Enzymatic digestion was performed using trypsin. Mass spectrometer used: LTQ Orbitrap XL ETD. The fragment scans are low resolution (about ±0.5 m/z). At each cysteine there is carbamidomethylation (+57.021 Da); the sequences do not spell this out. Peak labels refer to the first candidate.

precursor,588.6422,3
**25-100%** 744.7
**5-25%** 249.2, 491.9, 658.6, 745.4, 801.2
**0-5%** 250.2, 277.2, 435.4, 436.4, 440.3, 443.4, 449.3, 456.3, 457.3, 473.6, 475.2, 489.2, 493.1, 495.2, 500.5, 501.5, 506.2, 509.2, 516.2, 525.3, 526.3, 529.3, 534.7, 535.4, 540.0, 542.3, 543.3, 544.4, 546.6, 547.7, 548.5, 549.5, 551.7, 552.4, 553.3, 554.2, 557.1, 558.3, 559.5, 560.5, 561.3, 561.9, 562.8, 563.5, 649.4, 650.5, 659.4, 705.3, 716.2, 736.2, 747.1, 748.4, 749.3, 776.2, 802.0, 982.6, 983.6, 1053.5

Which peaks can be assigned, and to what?
435.4  y3
982.6  y8
491.9  y8 2+
548.5  y9 2+
658.6  y11 2+
716.2  y12 2+
744.7  y13 2+
801.2  y14 2+
277.2  b2
249.2  a2
983.6  y8 M+1

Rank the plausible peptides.
YLGDYGLPHVVDFLR (very high)

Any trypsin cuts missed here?
No missed sites.